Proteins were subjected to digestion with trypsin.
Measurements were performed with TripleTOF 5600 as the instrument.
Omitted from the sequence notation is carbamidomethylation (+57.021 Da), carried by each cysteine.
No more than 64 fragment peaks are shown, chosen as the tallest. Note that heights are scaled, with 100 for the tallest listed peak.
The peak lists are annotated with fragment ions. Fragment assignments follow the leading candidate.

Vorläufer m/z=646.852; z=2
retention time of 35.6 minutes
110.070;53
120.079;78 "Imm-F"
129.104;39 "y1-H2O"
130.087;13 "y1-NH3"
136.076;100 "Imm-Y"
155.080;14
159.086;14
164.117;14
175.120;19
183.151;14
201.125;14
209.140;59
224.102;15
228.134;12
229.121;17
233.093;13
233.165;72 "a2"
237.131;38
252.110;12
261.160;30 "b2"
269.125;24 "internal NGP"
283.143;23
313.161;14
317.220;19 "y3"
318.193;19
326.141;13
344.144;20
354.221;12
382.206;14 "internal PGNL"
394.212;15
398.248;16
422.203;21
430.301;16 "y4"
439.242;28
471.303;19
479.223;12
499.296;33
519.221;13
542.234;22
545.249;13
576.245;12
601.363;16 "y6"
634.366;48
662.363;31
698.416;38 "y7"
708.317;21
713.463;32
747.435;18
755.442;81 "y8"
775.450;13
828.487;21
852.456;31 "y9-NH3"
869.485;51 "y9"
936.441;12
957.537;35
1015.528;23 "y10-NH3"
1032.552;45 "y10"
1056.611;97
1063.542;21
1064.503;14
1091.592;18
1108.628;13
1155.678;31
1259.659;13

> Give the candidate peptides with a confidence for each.
LFYNGPGNLGIK 99%

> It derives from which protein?
NADH-cytochrome b5 reductase (CYB5R2, G1TV68), residues 156 to 167.